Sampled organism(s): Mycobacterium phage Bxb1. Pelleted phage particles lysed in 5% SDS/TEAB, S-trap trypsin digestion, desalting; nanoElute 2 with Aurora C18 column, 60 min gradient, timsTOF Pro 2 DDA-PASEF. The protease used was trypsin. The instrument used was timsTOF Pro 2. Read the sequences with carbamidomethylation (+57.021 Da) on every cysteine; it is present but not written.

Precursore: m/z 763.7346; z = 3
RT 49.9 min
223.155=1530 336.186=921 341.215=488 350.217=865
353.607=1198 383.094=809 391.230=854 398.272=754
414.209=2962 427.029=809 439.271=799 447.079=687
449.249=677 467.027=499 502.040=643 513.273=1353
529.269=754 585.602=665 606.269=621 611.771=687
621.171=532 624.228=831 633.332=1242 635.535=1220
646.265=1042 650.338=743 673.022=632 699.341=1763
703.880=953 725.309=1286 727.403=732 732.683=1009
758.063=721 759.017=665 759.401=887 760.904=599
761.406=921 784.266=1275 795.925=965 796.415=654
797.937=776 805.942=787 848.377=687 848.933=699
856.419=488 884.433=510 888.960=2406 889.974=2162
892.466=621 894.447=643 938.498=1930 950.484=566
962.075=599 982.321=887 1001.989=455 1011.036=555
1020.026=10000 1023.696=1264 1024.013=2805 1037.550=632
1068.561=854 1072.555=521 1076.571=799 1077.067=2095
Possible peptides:
#1 HIYVWANPFLRPEFQFPK - 90%
Mods: none | Molecular formula: C114H157N27O24 | Matched intensity: 36% | Bond coverage: 8 of 17 | Protein match: Minor tail protein (25, Q9B096) | Protein's organism: Mycobacterium phage | Order not shown by the fragments: A6-N7, P8-R11, P12-Q15, F16-K18
Fragment ions: {"a2": 223.155, "y3": 391.230, "b3": 414.209, "b4": 513.273, "p-NH3^3": 758.063, "y13^2": 795.925, "b7": 884.433, "y14^2": 888.960, "y7": 892.466, "y15^2": 938.498, "y16-H2O^2": 1011.036, "y16^2": 1020.026, "y17^2": 1076.571}